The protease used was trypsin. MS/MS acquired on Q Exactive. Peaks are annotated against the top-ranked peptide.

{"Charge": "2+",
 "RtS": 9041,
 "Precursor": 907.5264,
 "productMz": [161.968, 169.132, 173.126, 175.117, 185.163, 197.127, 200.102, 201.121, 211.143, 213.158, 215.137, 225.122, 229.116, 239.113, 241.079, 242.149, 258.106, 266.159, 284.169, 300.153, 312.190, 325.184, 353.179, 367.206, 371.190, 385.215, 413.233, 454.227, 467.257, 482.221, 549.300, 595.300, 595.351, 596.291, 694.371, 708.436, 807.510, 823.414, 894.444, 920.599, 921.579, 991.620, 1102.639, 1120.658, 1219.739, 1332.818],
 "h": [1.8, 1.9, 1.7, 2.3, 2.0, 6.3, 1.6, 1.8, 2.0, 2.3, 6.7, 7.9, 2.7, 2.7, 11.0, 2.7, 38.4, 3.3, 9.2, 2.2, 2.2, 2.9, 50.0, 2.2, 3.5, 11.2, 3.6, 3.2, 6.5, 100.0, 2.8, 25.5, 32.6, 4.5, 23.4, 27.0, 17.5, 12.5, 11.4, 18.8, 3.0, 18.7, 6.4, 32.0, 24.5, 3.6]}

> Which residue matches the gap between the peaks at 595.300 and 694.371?
The step is 99.071; valine (V) has residue mass 99.068 and matches it.

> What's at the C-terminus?
It is lysine (K).

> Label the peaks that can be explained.
y2 +HK (284.169) | y3 +T (385.215) | y5 +PL (595.351) | y6 +L (708.436) | y7 +V (807.510) | y8 +L (920.599) | y9 +A (991.620) | y10 +E (1120.658) | y11 +V (1219.739) | y12 +L (1332.818) | b2 +(pyro)-QI (225.122) | b3 +Q (353.179) | b4 +E (482.221) | b5 +L (595.300) | b6 +V (694.371) | b7 +E (823.414) | b8 +A (894.444) | y2-H2O (266.159) | y3-H2O (367.206) | y10-H2O (1102.639) | a2 (197.127) | a3 (325.184) | a4 (454.227) | internal-LV-CO (185.163) | internal-VE-CO (201.121) | internal-LP (211.143) | internal-LV (213.158) | internal-LT (215.137) | internal-VE (229.116) | internal-TH (239.113) | internal-IQ (242.149) | internal-QE (258.106) | internal-VEA (300.153) | internal-PLT (312.190) | internal-IQE (371.190) | internal-LVEA (413.233)

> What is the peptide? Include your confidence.
(pyro)-QIQELVEALVLPLTHK (almost certain, 99%)